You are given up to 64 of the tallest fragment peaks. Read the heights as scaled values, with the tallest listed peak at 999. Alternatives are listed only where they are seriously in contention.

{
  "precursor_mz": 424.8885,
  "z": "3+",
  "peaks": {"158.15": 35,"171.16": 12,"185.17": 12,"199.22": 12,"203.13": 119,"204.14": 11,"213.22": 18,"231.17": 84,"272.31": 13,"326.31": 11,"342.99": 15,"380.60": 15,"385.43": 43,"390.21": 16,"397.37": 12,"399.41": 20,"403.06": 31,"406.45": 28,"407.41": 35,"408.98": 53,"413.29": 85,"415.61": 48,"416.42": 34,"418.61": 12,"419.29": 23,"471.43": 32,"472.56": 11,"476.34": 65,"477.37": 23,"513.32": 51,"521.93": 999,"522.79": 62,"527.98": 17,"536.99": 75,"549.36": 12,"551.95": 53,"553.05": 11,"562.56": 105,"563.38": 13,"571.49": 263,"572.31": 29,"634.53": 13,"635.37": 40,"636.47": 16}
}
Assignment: MVTTHNLGFPR (99%)
Molecular formula: C56H89N17O15S
Calculated mass: 1271.6445 Da
Cleavages seen: 4 of 10
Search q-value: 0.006
Observed mass: 1271.644 Da
Ion assignments: 158.15 is y(1)-NH3, 203.13 is a(2), 231.17 is b(2), 399.41 is b(7) 2+, 471.43 is y(8) 2+, 476.34 is y(4), 477.37 is y(4) isotope, 521.93 is y(9) 2+, 562.56 is y(10)-H2O 2+, 571.49 is y(10) 2+

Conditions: Species listed for the study: Bathymodiolus thermophilus and Bathymodiolus azoricus. Sample details: material: gill tissue. Cleavage enzyme: trypsin. Fragment masses are of low resolution, good to about 0.5 m/z.